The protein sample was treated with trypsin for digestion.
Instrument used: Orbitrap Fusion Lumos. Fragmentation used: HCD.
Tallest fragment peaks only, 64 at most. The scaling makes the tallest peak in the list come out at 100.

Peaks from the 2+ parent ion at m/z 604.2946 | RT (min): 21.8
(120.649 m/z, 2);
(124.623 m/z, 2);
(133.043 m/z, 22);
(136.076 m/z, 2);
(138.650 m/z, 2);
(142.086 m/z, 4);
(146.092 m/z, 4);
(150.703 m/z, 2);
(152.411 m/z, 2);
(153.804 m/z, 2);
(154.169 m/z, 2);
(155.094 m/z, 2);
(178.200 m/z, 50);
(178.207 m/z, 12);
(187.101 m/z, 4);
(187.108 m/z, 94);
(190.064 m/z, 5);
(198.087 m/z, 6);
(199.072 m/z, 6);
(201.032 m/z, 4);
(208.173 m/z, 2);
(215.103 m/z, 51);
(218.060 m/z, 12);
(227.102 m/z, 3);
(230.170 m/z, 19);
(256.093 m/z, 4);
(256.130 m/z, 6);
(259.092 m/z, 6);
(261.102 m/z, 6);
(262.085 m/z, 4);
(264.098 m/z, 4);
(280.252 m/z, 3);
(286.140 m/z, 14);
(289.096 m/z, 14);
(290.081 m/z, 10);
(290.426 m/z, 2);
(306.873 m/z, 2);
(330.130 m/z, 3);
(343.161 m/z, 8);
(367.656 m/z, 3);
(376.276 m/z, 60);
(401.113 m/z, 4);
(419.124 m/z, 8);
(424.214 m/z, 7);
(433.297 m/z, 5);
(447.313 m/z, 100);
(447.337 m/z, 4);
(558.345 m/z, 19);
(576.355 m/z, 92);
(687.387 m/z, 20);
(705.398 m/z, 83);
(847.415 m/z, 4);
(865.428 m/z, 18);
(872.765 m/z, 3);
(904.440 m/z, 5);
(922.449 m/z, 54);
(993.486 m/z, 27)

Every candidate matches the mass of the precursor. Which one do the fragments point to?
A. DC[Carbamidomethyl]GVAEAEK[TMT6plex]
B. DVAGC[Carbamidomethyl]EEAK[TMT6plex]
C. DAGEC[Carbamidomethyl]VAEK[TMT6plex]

B
Ion matches (b and y): 3 for A, 10 for B and 2 for C.

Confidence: firm, 99%
Fragment assignments: 133.04: immonium C(cam), 187.11: a2, 190.06: GC[Carbamidomethyl]-CO internal, 215.10: b2, 218.06: GC[Carbamidomethyl] internal, 230.17: whole tag, 259.09: EE internal, 262.09: C[Carbamidomethyl]E-CO internal, 286.14: b3, 289.10: AGC[Carbamidomethyl] internal, 290.08: C[Carbamidomethyl]E internal, 330.13: EEA internal, 343.16: b4, 376.28: y1, 401.11: C[Carbamidomethyl]EE-H2O internal, 419.12: C[Carbamidomethyl]EE internal, 424.21: y5-H2O^2, 447.31: y2, 558.35: y3-H2O, 576.36: y3, 687.39: y4-H2O, 705.40: y4, 847.42: y5-H2O, 865.43: y5, 904.44: y6-H2O, 922.45: y6, 993.49: y7